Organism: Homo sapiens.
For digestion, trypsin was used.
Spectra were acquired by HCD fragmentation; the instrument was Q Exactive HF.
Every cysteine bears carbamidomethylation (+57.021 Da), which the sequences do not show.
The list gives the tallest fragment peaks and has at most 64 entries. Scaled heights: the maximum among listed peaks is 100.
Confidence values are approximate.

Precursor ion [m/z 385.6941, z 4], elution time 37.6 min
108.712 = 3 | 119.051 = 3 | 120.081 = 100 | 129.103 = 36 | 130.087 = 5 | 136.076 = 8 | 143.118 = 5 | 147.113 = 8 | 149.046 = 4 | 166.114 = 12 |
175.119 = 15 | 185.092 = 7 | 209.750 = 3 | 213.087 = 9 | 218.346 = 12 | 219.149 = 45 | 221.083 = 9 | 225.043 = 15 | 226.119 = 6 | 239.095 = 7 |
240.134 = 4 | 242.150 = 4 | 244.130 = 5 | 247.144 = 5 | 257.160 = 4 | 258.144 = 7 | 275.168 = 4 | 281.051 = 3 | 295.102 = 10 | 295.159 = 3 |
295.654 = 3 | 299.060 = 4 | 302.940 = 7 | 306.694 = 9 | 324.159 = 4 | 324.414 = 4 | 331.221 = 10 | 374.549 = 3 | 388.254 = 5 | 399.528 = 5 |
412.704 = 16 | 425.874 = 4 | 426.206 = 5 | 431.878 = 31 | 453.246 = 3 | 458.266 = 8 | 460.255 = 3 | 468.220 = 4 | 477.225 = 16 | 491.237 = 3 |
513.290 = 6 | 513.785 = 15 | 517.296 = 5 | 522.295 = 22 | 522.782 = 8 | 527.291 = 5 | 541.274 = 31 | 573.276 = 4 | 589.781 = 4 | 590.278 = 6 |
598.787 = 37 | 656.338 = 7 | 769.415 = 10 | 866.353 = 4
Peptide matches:
* FVPDKEFSGSDRR: high
Molecular formula: C67H102N20O22 | Monoisotopic mass: 1538.7478 Da | Precursor error: -0.3 ppm | Explained intensity: 56% | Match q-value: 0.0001 | Taxon: Homo sapiens
Labelled peaks:
108.712 = 3 none | 119.051 = 3 none | 120.081 = 100 imm. F | 129.103 = 36 none | 130.087 = 5 none | 136.076 = 8 none | 143.118 = 5 none | 147.113 = 8 none | 149.046 = 4 none | 166.114 = 12 y2 2+ |
175.119 = 15 y1 | 185.092 = 7 int. PD-CO | 209.750 = 3 none | 213.087 = 9 int. PD | 218.346 = 12 none | 219.149 = 45 a2 | 221.083 = 9 none | 225.043 = 15 none | 226.119 = 6 none | 239.095 = 7 none |
240.134 = 4 int. KE-H2O | 242.150 = 4 none | 244.130 = 5 int. DK | 247.144 = 5 b2 | 257.160 = 4 none | 258.144 = 7 int. KE | 275.168 = 4 none | 281.051 = 3 none | 295.102 = 10 none | 295.159 = 3 none |
295.654 = 3 y5 2+ | 299.060 = 4 none | 302.940 = 7 none | 306.694 = 9 none | 324.159 = 4 y11 4+ | 324.414 = 4 none | 331.221 = 10 y2 | 374.549 = 3 none | 388.254 = 5 none | 399.528 = 5 y10 3+ |
412.704 = 16 y7 2+ | 425.874 = 4 none | 426.206 = 5 none | 431.878 = 31 y11 3+ | 453.246 = 3 none | 458.266 = 8 none | 460.255 = 3 none | 468.220 = 4 y8-H2O 2+ | 477.225 = 16 y8 2+ | 491.237 = 3 none |
513.290 = 6 none | 513.785 = 15 none | 517.296 = 5 none | 522.295 = 22 none | 522.782 = 8 none | 527.291 = 5 none | 541.274 = 31 y9 2+ | 573.276 = 4 y5-NH3 | 589.781 = 4 y10-H2O 2+ | 590.278 = 6 y10-NH3 2+ |
598.787 = 37 y10 2+ | 656.338 = 7 none | 769.415 = 10 none | 866.353 = 4 none